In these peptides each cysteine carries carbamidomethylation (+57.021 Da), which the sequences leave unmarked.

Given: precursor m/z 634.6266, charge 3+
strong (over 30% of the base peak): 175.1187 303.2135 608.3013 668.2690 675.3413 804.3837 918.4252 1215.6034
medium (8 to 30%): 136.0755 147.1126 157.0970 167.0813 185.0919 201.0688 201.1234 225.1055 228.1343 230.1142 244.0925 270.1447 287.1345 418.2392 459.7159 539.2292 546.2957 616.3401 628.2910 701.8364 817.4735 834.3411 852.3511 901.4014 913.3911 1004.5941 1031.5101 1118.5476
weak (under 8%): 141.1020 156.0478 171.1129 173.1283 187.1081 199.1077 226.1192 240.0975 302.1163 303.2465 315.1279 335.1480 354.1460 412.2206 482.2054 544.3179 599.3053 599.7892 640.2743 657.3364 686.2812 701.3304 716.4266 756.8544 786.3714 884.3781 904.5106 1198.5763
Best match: CPTQGEPTLNEEQDKR 99%
PTMs: only the fixed ones
Calculated mass: 1900.8585 Da
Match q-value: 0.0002
Observed mass: 1900.858 Da
Order not fixed by the main ion series: C1-T8
Identified fragments: 175.1187 y1; 287.1345 internal TQG; 303.2135 y2; 315.1279 internal QGE; 418.2392 y3; 459.7159 y7++; 546.2957 y4; 657.3364 y5-H2O; 675.3413 y5; 786.3714 y6-H2O; 804.3837 y6; 901.4014 y7-NH3; 918.4252 y7; 1031.5101 y8

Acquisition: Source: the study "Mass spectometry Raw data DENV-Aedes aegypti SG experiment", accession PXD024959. The study's record names Aedes aegypti and Dengue virus. Protease for the digest: trypsin.